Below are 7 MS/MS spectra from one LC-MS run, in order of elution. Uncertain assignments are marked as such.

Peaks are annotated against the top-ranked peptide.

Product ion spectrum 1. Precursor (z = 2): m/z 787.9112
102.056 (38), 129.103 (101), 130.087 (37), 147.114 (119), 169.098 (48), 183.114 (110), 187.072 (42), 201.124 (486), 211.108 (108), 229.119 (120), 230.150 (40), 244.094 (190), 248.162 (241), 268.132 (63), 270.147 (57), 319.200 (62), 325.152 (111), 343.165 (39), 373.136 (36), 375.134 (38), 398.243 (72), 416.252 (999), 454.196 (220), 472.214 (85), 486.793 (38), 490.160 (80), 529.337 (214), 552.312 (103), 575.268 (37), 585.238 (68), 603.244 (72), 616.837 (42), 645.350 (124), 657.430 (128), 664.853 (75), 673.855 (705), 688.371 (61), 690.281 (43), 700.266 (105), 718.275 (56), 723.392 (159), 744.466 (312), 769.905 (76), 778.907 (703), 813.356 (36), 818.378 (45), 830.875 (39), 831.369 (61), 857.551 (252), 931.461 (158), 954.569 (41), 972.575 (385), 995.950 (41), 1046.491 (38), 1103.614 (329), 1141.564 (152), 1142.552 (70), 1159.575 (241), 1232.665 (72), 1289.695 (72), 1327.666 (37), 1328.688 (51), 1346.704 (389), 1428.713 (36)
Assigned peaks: y4 (416.252) | y13²⁺ (673.855) | prec-H2O²⁺ (778.907) | a2 (201.124) | y13 (1346.704) | y9 (972.575) | y10 (1103.614) | y7 (744.466) | y8 (857.551) | b11 (1159.575) | y2 (248.162) | b5-H2O (454.196) | y5 (529.337) | int GGE (244.094) | y14²⁺ (723.392) | b11-H2O (1141.564) | y6 (657.430) | y12²⁺ (645.350) | b2 (229.119) | y1 (147.114) | b4-H2O (325.152) | b2-H2O (211.108) | b7-H2O (700.266) | y10²⁺ (552.312) | y1-H2O (129.103) | y13-H2O²⁺ (664.853) | y11 (1232.665) | y12 (1289.695) | b6 (603.244) | y4-H2O (398.243) | b11-NH3 (1142.552) | b6-H2O (585.238) | b3-H2O (268.132) | y3 (319.200) | b8 (831.369) | int PAT (270.147) | b7 (718.275) | y13-H2O (1328.688) | int PA (169.098) | a7 (690.281) | y11²⁺ (616.837) | int GE (187.072) | y9-H2O (954.569) | y2-H2O (230.150) | b4 (343.165) | b10 (1046.491) | a1 (102.056) | int GGEM (375.134) | y9²⁺ (486.793) | b13 (1327.666) | y1-NH3 (130.087) | b14 (1428.713) | b8-H2O (813.356)
Peptide call: EVGGEMDLSKLPATK
Match confidence: confident, 99%
Elemental formula: C67H115N17O24S | Intensity explained: 92% | Organism: Nitratidesulfovibrio vulgaris | Precursor neutral mass: 1573.808 Da

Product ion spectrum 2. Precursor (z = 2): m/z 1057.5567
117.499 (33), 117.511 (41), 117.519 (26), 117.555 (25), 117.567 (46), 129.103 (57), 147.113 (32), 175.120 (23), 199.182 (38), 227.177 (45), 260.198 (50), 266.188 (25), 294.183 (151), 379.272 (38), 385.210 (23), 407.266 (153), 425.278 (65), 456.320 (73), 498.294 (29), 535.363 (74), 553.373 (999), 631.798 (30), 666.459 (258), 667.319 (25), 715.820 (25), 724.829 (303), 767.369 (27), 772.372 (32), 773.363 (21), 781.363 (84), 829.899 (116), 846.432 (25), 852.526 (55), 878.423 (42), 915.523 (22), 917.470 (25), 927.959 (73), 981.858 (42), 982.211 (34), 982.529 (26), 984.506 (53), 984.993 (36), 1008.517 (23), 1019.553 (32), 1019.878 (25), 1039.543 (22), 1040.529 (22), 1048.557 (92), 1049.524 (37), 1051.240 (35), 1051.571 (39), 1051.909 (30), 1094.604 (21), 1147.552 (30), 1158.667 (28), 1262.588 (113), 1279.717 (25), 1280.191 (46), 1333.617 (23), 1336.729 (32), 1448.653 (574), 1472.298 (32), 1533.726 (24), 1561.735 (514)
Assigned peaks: y5 (553.373) | b12 (1448.653) | b13 (1561.735) | b12²⁺ (724.829) | y6 (666.459) | int IPPV (407.266) | int PPV (294.183) | b14²⁺ (829.899) | b10 (1262.588) | prec-H2O²⁺ (1048.557) | y4 (456.320) | b16²⁺ (927.959) | y1-H2O (129.103) | y8 (852.526) | b17²⁺ (984.506) | y2 (260.198) | b15²⁺ (878.423) | y1 (147.113) | b13-H2O²⁺ (772.372) | b10²⁺ (631.798) | b9 (1147.552) | b12-H2O²⁺ (715.820) | b7 (917.470) | b6 (846.432) | b11²⁺ (667.319) | b11 (1333.617)
Peptide call: HIREYFATEDADIPPVLK
Match confidence: confident, 99%
Elemental formula: C97H148N24O29 | Intensity explained: 75% | Organism: Nitratidesulfovibrio vulgaris | Precursor neutral mass: 2113.099 Da

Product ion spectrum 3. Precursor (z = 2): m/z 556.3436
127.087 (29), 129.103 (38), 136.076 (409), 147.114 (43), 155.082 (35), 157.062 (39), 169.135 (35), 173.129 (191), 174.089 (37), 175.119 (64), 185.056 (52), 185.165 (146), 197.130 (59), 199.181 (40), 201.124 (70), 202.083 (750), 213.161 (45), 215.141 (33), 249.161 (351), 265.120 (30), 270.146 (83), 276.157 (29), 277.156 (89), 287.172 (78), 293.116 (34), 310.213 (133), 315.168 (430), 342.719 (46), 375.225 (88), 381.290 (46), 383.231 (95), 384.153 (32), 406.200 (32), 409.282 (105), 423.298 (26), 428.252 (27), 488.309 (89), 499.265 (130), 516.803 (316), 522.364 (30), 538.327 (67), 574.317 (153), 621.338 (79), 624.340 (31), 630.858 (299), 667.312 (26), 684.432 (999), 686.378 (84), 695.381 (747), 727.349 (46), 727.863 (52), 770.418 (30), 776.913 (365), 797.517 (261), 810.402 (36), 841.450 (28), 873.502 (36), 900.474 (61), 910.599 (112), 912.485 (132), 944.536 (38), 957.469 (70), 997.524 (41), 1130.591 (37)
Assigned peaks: y6 (684.432) | b2 (202.083) | b3 (315.168) | y7 (797.517) | int IPV (310.213) | y8 (910.599) | int PVLV (409.282) | y4 (488.309) | y3 (375.225) | a3 (287.172) | int PVLVE (538.327) | b2-NH3 (185.056) | y6²⁺ (342.719) | y1 (147.114) | y1-H2O (129.103) | a2 (174.089) | y2 (276.157) | b4 (428.252) | int IIPV (423.298)
Peptide call: SNIIPVLVEK
Match confidence: confident, 99%
Elemental formula: C51H90N12O15 | Intensity explained: 41% | Organism: Nitratidesulfovibrio vulgaris | Precursor neutral mass: 1110.673 Da

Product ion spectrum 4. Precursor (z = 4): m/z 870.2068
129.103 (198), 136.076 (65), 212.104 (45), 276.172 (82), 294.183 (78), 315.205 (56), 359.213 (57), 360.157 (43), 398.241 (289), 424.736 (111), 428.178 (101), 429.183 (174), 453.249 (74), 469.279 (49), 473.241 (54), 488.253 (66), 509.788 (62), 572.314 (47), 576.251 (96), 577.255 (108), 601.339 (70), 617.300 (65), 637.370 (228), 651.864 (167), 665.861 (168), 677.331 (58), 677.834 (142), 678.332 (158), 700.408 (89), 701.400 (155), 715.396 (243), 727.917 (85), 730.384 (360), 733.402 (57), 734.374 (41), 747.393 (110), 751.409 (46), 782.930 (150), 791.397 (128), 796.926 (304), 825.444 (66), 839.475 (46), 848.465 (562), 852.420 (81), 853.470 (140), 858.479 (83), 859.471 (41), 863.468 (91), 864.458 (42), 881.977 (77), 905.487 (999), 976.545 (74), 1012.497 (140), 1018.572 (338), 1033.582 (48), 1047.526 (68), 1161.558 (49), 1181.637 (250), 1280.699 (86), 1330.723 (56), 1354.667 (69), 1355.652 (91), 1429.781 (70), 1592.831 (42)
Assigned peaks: y1-H2O (129.103) | b17²⁺ (1012.497) | b13²⁺ (791.397) | y13²⁺ (727.917) | immonium Y (136.076) | b12²⁺ (734.374)
Peptide call: RDGRPLEYIGFYNPMVDPAEVKIDAEKVQK
Match confidence: tentative, 60%
Lower-ranked matches: another sequence or form, tentative, 40%
Precursor neutral mass: 3476.798 Da
Probably co-isolated: KMVEEIKPDFIVYIGPNPAAPGPK, charge 3, m/z 870.81; its peaks: b3 (359.213) | y4 (398.241) | y5 (469.279) | b4 (488.253) | b5 (617.300) | y7 (637.370) | b6 (730.384) | y8 (751.409) | y9 (848.465) | b7 (858.479) | y10 (905.487) | y11 (1018.572) | y12 (1181.637) | y13 (1280.699) | b12 (1429.781) | b13 (1592.831)

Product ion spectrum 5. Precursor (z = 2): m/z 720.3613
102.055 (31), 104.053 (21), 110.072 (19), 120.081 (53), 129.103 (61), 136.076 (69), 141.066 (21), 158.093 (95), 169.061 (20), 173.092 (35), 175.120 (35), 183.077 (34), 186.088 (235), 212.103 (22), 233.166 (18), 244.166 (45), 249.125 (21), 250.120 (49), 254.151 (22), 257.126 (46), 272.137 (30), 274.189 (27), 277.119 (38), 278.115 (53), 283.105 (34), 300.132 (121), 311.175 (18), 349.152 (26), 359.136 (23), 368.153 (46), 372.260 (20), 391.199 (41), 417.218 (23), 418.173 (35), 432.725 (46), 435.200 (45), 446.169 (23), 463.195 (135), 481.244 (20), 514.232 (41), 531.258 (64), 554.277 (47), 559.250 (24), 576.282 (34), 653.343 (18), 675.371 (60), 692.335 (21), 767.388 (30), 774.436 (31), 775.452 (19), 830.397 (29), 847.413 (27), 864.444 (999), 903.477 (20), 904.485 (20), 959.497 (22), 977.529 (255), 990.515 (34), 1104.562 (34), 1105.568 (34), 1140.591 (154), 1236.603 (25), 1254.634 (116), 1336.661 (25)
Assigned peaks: y7 (864.444) | y8 (977.529) | b2 (186.088) | y9 (1140.591) | b4 (463.195) | b3 (300.132) | y10 (1254.634) | a2 (158.093) | immonium Y (136.076) | immonium F (120.081) | int NY (278.115) | int NY-CO (250.120) | y4 (554.277) | y7²⁺ (432.725) | a4 (435.200) | int NYL (391.199) | y1 (175.120) | b3-NH3 (283.105) | b5 (576.282) | a3 (272.137) | y6 (767.388) | y7-NH3 (847.413) | int ANY (349.152) | b5-NH3 (559.250) | b4-NH3 (446.169) | int PN (212.103) | immonium M (104.053) | b2-NH3 (169.061) | int PNV (311.175) | y5 (653.343)
Peptide call: NANYLPNVFMTR
Match confidence: confident, 99%
Elemental formula: C64H98N18O18S | Intensity explained: 73% | Organism: Nitratidesulfovibrio vulgaris | Precursor neutral mass: 1438.708 Da
Probably co-isolated: EAGQLFEFMNSEVSSEKPK, charge 3, m/z 719.68; its peaks: y2 (244.166) | y3 (372.260) | y6 (675.371) | y7 (774.436) | y8 (903.477) | y9 (990.515) | y10 (1104.562)

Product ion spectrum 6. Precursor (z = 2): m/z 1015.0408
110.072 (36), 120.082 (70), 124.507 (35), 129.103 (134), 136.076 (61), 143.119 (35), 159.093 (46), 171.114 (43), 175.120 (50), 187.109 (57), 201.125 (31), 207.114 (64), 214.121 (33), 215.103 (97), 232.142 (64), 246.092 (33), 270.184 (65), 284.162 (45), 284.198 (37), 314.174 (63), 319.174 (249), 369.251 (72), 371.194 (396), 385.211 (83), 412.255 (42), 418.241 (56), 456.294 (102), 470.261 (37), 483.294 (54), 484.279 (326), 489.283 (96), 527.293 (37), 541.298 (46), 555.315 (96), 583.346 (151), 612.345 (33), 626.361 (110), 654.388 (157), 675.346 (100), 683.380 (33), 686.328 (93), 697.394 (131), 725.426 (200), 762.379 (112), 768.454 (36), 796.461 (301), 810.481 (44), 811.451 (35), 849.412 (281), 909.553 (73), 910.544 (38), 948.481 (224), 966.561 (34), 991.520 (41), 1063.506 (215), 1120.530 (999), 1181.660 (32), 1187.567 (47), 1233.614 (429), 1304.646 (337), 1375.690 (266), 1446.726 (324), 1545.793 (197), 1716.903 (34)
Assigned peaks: y12 (1120.530) | y13 (1233.614) | b4 (371.194) | y14 (1304.646) | b5 (484.279) | y16 (1446.726) | b9 (796.461) | y9 (849.412) | y15 (1375.690) | y3 (319.174) | y10 (948.481) | y11 (1063.506) | b8 (725.426) | y17 (1545.793) | b7 (654.388) | b6 (583.346) | y8 (762.379) | y7 (675.346) | b2 (215.103) | y5 (489.283) | int LGDV (385.211) | b10 (909.553) | int VVGI (369.251) | int VGI (270.184) | y2 (232.142) | b3 (314.174) | a2 (187.109) | y4 (418.241) | y1 (175.120) | int GI (171.114) | int IVA (284.198) | int GI-CO (143.119) | b11 (966.561) | int AAA (214.121)
Peptide call: DVVGIVAAALGDVSSGEAVSGR
Match confidence: confident, 99%
Elemental formula: C85H145N25O32 | Intensity explained: 79% | Organism: Nitratidesulfovibrio vulgaris | Precursor neutral mass: 2028.067 Da

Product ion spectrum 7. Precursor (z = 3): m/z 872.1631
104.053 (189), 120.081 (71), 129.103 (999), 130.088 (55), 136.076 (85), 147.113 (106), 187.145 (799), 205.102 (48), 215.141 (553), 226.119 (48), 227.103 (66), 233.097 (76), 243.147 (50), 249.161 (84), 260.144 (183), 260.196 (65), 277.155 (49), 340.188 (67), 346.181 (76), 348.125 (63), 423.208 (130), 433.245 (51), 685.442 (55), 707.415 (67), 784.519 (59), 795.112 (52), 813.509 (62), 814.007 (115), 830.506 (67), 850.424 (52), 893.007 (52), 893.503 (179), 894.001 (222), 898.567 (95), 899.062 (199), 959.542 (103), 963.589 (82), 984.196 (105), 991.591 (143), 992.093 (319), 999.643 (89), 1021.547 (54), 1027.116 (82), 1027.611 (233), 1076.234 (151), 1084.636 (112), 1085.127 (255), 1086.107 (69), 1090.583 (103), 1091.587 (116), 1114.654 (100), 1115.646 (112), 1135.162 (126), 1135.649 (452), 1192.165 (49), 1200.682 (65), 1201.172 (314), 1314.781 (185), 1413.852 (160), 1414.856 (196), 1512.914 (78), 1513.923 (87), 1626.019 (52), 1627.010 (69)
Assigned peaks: a2 (187.145) | b2 (215.141) | y19²⁺ 13C (992.093) | y17²⁺ 13C (899.062) | y13 13C (1414.856) | immonium M (104.053) | y12 (1314.781) | y13 (1413.852) | y19²⁺ (991.591) | y22²⁺ (1135.162) | y15²⁺ 13C (814.007) | y21²⁺ (1084.636) | y10 (1114.654) | y17²⁺ (898.567) | y9 (999.643) | y14 13C (1513.923) | y20²⁺ (1027.116) | y14 (1512.914) | b3 (346.181) | y15 13C (1627.010) | y13²⁺ (707.415) | y23²⁺ (1200.682) | int MTD (348.125) | y15²⁺ (813.509) | y7 (784.519) | y6 (685.442) | y15 (1626.019) | y23-NH3²⁺ (1192.165)
Peptide call: TLMTDAGEGILVVLSDSKVNLGLIR
Match confidence: confident, 99%
Elemental formula: C114H200N30O37S | Intensity explained: 46% | Organism: Methanococcus maripaludis | Precursor neutral mass: 2613.467 Da

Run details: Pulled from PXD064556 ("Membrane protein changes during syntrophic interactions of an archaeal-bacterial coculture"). Species in the dataset: Nitratidesulfovibrio vulgaris str. Hildenborough and Methanococcus maripaludis S2. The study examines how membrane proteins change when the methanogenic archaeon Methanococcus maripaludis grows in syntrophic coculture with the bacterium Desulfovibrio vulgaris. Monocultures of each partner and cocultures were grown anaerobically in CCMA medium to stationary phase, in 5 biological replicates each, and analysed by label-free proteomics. Sample conditions: material: whole cells; medium: CCMA medium, anaerobic, 37 °C; time: stationary phase. Digestion: trypsin. Data were collected with HCD fragmentation on Orbitrap Exploris 480.